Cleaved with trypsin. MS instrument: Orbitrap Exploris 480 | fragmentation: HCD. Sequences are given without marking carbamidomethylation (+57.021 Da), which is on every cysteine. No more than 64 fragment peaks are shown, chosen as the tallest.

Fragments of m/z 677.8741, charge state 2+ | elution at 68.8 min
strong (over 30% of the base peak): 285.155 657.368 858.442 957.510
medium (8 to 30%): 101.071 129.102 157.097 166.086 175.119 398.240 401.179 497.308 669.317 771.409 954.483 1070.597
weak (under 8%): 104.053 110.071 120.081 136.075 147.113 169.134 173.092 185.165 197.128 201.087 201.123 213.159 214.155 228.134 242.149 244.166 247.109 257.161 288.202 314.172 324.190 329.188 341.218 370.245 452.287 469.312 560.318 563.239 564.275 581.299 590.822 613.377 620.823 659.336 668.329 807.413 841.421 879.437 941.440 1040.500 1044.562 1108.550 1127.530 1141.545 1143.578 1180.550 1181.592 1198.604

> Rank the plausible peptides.
#1 GVQLVSNPSANLR (confidence 0.99)

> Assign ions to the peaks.
- immonium Q, 101.07
- a2, 129.10
- b2, 157.10
- y1, 175.12
- internal LV-CO, 185.17
- internal LV, 213.16
- internal QL-CO, 214.16
- internal VQ, 228.13
- internal QL, 242.15
- a3, 257.16
- b3, 285.16
- y2, 288.20
- y6^2+, 329.19
- internal VQL, 341.22
- a4, 370.25
- b4, 398.24
- a5, 469.31
- b5, 497.31
- y5, 560.32
- y11-H2O^2+, 590.82
- y6, 657.37
- y7, 771.41
- y8-NH3, 841.42
- y8, 858.44
- y9, 957.51
- y10, 1070.60
Probable co-eluting peptide: REDFPAYMAVR (2+, m/z 677.84): b3 401.18, y7 807.41, y8 954.48, b10 1180.55